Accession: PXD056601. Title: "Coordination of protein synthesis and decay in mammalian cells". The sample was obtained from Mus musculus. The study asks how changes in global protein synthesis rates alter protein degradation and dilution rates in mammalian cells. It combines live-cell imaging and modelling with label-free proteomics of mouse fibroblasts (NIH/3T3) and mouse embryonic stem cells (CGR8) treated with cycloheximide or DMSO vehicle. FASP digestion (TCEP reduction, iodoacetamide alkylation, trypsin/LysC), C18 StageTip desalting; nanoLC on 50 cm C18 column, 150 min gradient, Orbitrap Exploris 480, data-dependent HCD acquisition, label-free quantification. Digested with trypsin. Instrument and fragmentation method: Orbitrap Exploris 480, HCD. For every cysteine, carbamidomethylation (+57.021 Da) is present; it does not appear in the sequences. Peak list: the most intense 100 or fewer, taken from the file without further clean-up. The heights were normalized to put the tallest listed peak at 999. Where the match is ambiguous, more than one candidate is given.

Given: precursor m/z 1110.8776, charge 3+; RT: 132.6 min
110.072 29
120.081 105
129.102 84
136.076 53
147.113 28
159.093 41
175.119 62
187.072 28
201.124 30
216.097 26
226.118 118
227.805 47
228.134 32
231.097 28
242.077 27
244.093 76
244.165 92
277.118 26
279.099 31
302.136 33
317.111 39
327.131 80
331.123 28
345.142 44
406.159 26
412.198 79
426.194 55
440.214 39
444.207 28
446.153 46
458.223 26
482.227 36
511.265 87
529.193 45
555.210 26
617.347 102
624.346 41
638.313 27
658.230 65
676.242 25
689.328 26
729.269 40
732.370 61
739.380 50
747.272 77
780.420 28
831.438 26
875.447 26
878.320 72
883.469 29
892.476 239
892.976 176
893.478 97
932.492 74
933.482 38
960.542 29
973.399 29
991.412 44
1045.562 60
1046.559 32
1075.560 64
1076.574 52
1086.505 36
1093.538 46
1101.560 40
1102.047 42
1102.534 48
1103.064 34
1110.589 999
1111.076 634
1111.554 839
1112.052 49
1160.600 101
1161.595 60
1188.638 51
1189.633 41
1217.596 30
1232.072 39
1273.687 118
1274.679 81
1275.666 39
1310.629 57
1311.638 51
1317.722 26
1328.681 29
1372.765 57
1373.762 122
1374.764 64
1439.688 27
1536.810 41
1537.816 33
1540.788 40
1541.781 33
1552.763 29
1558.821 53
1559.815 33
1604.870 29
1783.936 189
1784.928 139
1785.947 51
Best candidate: DSGGETEAMLLNETVPQWVIDITVDKNMPK (almost certain)
Modified residues: none; Monoisotopic mass: 3329.6159 Da; Mass error: -1.5 ppm; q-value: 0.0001; Source protein: WD repeat-containing protein 48 (Wdr48, Q8BH57); Protein positions: 532-561; Protein's organism: Mus musculus
Explained peaks: 147.113 -> y1, 244.165 -> y2, 617.347 -> y5, 732.370 -> y6, 831.438 -> y7, 932.492 -> y8, 1045.562 -> y9, 1160.600 -> y10, 1273.687 -> y11, 1372.765 -> y12, 1558.821 -> y13, 1783.936 -> y15, 892.476 -> y15++, 317.111 -> b4, 446.153 -> b5, 676.242 -> b7, 747.272 -> b8, 878.320 -> b9, 991.412 -> b10, 129.102 -> y1-H2O, 883.469 -> y15-H2O++, 933.482 -> y16-NH3++, 242.077 -> b3-H2O, 529.193 -> b6-H2O, 658.230 -> b7-H2O, 729.269 -> b8-H2O, 973.399 -> b10-H2O, 187.072 -> int. GE, 201.124 -> int. TV, 216.097 -> int. NE-CO, 226.118 -> int. PQ, 228.134 -> int. LN, 231.097 -> int. ET, 244.093 -> int. NE, 302.136 -> int. TEA, 327.131 -> int. NET-H2O, 331.123 -> int. SGGE, 345.142 -> int. NET, 412.198 -> int. PQW, 444.207 -> int. NETV, 458.223 -> int. LNET, 511.265 -> int. VPQW, 739.380 -> int. PQWVID, 159.093 -> Imm-W, 892.976 -> y15++ M+1, 893.478 -> y15++ M+2, 1046.559 -> y9 M+1, 1161.595 -> y10 M+1, 1274.679 -> y11 M+1, 1559.815 -> y13 M+1, 1784.928 -> y15 M+1